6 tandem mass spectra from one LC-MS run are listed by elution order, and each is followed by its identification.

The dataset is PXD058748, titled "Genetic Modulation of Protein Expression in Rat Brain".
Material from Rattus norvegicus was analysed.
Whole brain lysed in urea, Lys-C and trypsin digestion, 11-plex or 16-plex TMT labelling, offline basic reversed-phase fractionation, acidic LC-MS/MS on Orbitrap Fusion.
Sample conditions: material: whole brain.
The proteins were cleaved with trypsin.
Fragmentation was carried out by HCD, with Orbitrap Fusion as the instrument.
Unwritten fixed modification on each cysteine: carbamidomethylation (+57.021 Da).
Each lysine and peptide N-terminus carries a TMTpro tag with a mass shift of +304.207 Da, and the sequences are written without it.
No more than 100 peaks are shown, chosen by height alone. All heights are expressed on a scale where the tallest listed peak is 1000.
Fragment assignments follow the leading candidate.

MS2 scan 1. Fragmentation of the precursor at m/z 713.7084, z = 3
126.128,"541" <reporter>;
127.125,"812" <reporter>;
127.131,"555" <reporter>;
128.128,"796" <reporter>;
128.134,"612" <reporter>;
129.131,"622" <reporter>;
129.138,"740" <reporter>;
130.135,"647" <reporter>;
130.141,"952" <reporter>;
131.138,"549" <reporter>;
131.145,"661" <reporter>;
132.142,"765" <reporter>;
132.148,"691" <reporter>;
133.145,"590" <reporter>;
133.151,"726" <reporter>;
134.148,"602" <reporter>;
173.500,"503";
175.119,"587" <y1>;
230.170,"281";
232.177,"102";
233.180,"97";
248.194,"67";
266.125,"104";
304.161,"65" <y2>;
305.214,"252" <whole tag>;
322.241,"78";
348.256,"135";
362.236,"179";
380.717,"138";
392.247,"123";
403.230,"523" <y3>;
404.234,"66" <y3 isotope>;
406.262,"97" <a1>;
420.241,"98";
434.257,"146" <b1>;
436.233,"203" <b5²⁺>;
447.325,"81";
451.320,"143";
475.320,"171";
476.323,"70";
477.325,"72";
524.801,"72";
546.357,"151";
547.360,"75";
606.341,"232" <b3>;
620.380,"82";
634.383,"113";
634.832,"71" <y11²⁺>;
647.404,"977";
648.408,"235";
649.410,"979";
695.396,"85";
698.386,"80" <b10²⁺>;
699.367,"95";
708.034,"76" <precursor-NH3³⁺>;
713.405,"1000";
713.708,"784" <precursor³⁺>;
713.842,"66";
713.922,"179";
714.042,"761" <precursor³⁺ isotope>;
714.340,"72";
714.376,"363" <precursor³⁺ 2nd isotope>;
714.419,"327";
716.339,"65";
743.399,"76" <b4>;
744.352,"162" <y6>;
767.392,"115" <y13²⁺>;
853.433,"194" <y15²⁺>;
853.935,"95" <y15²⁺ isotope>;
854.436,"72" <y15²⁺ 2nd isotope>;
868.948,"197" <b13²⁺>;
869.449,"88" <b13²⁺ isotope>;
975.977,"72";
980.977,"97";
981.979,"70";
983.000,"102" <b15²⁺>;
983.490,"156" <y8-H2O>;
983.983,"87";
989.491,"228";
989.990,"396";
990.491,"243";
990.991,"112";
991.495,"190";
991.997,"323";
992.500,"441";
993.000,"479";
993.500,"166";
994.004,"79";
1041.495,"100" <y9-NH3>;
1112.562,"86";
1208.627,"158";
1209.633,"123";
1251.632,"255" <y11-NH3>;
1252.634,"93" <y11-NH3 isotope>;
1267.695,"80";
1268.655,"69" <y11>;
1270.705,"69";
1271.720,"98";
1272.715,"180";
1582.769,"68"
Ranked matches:
#1 EATHQPLGTRPEDVER	99%
Calculated mass: 2138.1041 Da
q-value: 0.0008
Species: Rattus norvegicus
Precursor neutral mass: 2138.103 Da
Order taken from the database: A2-T3, P6-R10, P11-D13

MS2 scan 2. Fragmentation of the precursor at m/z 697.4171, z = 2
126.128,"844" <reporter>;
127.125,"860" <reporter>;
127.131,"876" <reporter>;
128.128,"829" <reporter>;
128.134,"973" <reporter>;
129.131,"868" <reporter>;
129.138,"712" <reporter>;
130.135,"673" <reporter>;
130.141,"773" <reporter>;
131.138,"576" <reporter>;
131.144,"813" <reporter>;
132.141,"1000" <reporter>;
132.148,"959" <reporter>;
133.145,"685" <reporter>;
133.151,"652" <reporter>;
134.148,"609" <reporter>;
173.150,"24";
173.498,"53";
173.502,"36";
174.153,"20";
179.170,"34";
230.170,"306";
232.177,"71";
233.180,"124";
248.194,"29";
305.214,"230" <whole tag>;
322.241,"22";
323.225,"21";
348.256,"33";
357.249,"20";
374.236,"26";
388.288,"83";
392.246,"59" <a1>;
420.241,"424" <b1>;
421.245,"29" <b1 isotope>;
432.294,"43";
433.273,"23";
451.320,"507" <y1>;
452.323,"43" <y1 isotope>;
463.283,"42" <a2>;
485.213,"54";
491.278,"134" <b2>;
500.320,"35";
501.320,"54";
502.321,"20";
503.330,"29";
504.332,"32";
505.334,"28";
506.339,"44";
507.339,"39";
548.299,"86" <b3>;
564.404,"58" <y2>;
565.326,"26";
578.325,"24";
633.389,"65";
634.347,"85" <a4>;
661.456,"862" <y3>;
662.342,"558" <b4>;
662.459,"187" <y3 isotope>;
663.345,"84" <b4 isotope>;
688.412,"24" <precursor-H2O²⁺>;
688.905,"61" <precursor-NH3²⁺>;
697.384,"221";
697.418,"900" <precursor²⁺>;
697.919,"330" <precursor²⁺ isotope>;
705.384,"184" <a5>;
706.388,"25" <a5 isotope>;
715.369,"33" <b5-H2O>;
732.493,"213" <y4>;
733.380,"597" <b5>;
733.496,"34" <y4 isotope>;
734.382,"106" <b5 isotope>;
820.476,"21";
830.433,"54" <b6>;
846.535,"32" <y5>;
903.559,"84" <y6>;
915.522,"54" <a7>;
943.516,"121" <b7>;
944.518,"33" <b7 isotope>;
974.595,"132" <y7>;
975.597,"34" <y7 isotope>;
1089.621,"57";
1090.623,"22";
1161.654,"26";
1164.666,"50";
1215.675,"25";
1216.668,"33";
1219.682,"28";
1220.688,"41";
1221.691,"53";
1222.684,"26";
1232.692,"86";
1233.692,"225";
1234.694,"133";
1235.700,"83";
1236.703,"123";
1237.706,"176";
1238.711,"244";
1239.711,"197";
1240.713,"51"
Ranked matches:
#1 DAGNAPLK	99%
Calculated mass: 1392.8222 Da
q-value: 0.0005
Species: Rattus norvegicus
Precursor neutral mass: 1392.820 Da
Order taken from the database: none

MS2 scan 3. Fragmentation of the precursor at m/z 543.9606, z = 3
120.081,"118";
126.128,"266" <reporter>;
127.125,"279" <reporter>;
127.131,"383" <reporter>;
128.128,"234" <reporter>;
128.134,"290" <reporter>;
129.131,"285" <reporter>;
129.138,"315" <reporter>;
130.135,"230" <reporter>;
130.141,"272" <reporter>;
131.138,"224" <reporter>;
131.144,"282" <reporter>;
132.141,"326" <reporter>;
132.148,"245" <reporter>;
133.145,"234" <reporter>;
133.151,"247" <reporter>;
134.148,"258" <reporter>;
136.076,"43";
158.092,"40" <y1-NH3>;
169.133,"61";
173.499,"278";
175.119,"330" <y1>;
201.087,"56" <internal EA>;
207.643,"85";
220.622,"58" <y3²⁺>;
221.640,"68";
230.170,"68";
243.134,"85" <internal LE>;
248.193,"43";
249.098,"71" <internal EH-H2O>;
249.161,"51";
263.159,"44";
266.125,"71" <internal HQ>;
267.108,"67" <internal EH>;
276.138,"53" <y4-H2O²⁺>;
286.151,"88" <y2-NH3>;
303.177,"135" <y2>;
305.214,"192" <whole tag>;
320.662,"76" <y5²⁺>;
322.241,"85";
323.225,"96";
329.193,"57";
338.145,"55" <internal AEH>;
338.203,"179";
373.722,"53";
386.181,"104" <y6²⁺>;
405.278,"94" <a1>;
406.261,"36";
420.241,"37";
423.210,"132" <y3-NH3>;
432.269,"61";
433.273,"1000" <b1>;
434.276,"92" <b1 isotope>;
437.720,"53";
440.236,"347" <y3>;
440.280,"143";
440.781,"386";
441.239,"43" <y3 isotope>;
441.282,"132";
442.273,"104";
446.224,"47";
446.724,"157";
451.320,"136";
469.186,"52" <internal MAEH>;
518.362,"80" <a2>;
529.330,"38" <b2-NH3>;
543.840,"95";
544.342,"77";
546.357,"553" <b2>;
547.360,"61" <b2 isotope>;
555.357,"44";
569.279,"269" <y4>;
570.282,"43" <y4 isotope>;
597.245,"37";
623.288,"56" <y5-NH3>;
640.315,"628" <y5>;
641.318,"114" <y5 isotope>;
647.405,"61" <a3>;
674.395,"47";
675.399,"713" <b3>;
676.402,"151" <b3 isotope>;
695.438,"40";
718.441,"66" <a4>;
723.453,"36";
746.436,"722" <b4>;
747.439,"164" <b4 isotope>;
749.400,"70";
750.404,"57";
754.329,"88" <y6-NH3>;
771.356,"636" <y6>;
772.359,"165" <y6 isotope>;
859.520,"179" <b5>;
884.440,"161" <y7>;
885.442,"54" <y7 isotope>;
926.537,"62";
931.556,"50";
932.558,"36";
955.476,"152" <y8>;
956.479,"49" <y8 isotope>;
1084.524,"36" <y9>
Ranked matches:
#1 QLEALMAEHQR	99%
Calculated mass: 1628.8629 Da
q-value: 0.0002
Species: Rattus norvegicus
Precursor neutral mass: 1628.860 Da
Order taken from the database: none

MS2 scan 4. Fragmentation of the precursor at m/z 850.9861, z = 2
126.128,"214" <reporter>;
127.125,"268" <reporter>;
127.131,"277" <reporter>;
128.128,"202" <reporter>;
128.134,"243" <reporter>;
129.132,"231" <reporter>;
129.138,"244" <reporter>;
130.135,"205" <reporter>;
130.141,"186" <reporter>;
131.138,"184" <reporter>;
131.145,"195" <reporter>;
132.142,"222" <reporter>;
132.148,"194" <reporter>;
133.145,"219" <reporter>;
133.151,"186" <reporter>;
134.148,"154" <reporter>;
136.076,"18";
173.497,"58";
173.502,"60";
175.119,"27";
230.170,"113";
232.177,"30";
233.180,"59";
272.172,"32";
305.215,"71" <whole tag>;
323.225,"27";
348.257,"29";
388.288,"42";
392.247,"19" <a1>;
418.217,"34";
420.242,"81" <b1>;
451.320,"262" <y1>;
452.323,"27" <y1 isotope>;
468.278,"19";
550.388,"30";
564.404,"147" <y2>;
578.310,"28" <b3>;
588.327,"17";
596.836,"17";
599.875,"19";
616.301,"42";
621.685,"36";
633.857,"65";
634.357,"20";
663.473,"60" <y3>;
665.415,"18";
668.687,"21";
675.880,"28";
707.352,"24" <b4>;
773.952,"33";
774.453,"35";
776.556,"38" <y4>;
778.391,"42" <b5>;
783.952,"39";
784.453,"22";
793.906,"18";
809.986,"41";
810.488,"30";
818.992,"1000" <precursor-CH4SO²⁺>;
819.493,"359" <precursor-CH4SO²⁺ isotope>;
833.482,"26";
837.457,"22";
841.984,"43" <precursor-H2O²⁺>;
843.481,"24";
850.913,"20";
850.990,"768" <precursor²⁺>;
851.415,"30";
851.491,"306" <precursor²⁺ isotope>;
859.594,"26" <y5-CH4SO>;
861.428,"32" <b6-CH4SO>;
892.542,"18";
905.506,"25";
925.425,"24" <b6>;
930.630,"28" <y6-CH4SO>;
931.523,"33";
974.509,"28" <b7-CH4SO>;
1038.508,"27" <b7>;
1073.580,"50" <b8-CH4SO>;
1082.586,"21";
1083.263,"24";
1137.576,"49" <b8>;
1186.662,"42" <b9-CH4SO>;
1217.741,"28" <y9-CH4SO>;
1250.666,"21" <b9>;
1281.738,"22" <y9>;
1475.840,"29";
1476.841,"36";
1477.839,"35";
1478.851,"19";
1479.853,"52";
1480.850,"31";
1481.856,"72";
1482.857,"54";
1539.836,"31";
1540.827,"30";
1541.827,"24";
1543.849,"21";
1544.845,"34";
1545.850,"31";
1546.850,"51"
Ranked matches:
#1 DGTEAM[+15.9949]LVLK	90%
Calculated mass: 1699.9676 Da
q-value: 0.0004
Species: Rattus norvegicus
Precursor neutral mass: 1699.958 Da
Order taken from the database: G2-T3

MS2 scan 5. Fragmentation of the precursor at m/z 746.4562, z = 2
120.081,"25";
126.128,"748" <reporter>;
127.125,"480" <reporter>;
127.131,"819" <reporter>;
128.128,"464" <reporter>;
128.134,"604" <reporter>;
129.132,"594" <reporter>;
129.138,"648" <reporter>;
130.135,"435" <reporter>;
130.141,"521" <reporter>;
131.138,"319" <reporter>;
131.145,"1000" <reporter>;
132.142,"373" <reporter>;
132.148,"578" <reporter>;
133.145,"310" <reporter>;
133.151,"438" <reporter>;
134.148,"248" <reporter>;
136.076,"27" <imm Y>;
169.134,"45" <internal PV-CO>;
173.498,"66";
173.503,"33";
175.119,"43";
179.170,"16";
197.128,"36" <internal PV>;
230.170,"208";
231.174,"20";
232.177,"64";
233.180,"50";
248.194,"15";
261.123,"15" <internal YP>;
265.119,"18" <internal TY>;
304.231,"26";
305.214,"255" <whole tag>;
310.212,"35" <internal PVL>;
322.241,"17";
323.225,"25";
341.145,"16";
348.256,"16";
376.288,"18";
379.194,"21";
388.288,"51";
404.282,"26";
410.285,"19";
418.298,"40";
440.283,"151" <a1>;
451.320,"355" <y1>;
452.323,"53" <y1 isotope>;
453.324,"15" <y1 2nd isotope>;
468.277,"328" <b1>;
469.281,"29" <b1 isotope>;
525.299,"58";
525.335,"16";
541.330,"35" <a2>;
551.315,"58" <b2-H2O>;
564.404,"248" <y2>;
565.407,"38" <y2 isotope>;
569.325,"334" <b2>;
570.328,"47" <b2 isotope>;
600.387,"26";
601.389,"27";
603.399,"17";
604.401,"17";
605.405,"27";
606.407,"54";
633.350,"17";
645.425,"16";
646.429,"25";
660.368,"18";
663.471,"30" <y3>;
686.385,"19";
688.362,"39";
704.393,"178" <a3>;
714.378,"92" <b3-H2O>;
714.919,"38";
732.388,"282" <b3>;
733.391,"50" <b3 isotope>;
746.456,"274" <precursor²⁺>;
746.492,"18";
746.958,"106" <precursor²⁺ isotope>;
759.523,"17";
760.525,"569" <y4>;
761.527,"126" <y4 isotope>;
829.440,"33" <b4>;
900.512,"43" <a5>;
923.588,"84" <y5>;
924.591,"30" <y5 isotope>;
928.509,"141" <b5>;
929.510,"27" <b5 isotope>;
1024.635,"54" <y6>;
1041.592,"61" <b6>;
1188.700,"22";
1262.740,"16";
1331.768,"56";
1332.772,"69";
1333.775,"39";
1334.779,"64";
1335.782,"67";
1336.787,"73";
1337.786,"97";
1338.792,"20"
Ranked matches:
#1 YTYPVLK	99%
Calculated mass: 1490.8994 Da
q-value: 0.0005
Species: Rattus norvegicus
Precursor neutral mass: 1490.898 Da
Order taken from the database: none

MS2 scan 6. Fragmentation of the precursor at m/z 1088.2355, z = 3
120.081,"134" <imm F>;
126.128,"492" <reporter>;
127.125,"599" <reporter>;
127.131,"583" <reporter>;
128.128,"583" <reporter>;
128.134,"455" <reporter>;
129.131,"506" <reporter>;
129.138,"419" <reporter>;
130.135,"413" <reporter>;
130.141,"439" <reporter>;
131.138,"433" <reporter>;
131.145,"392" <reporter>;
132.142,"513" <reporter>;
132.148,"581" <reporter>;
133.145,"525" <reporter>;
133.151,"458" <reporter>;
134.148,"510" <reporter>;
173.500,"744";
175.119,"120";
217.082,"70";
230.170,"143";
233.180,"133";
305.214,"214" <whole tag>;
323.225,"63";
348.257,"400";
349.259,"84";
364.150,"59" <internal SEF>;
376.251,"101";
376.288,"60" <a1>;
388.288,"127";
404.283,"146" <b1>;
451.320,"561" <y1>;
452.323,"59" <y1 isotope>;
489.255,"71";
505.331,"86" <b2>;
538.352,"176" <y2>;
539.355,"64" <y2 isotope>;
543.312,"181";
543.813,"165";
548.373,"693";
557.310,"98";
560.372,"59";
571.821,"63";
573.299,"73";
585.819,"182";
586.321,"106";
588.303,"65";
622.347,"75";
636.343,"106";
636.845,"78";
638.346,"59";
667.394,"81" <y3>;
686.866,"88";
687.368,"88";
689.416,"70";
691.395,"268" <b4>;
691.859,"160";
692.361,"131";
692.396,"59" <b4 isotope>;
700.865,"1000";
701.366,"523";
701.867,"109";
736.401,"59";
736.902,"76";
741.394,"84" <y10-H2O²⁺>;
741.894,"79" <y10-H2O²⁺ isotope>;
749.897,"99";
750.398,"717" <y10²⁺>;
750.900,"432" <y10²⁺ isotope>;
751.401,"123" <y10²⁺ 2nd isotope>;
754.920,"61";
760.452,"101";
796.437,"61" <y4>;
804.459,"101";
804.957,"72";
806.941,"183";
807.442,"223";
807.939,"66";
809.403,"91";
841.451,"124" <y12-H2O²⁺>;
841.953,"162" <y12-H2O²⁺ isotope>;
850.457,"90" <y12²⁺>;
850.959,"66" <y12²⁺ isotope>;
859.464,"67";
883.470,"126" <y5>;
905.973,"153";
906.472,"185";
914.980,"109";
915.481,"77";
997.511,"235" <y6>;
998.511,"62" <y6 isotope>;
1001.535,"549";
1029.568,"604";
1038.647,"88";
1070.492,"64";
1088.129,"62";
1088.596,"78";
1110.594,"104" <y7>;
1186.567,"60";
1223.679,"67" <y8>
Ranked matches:
#1 VTGEPEM[+15.9949]IGTEVISEFLINSEESK	99%
Calculated mass: 3261.6823 Da
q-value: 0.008
Species: Rattus norvegicus
Precursor neutral mass: 3261.685 Da
Order taken from the database: G3-E4, P5-V12, I13-S14, E15-F16